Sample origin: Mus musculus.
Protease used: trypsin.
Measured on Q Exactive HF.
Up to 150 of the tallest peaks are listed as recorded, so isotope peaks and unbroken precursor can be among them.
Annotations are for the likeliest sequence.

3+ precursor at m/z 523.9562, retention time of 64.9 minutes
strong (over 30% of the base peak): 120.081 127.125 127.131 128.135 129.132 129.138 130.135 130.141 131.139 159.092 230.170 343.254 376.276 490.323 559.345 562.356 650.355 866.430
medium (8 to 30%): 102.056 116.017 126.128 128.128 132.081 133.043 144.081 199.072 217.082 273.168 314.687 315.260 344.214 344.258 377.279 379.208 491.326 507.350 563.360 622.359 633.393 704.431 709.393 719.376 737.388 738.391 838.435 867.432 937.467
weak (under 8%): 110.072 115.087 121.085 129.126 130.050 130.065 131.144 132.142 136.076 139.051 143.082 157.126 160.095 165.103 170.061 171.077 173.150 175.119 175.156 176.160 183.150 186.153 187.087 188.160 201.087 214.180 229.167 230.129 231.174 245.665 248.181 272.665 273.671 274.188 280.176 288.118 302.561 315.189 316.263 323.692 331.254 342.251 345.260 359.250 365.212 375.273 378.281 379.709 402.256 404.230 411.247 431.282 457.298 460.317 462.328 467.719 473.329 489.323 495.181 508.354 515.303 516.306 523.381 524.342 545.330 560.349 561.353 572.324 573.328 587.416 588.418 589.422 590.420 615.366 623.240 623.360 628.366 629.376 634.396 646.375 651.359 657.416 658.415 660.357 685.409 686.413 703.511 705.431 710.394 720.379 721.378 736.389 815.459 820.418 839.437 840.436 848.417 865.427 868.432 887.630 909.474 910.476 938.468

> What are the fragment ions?
y1 376.276; y2 562.356; y3 633.393; y4 704.431; b1 343.254; b2 490.323; b3 650.355; b4 737.388; b5 866.430; b6 937.467; y1-17 359.250; y2-17 545.330; y2-17(2+) 273.168; y5-18 815.459; b4-18 719.376; b5-18 848.417; a1 315.260; a2 462.328; a3 622.359; a4 709.393; a5 838.435; a6 909.474; internal AA-28 115.087; internal AA 143.082; internal SE-18 199.072; internal EA 201.087; internal SE 217.082; internal SEA 288.118; imm. E 102.056; imm. F 120.081; imm. C(cam) 133.043; imm. W 159.092; whole tag 230.170; reporter ion 126.128; reporter ion 127.125; reporter ion 127.131; reporter ion 128.128; reporter ion 128.135; reporter ion 129.126; reporter ion 129.132; reporter ion 129.138; reporter ion 130.135; reporter ion 130.141; reporter ion 131.139; reporter ion 131.144; imm. F isotope 121.085; reporter ion isotope 132.142; imm. W isotope 160.095; whole tag isotope 231.174; y2-17(2+) isotope 273.671; a1 isotope 316.263; b1 isotope 344.258; b1 2nd isotope 345.260; y1 isotope 377.279; y1 2nd isotope 378.281; b2 isotope 491.326; y2 isotope 563.360; a3 isotope 623.360; y3 isotope 634.396; b3 isotope 651.359; y4 isotope 705.431; a4 isotope 710.394; b4-18 isotope 720.379; b4-18 2nd isotope 721.378; b4 isotope 738.391; a5 isotope 839.437; a5 2nd isotope 840.436; b5 isotope 867.432; b5 2nd isotope 868.432; a6 isotope 910.476; b6 isotope 938.468

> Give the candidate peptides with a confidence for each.
(+229.16)-IFC(+57.02)SEAAWK(+229.16)
P(correct): 99%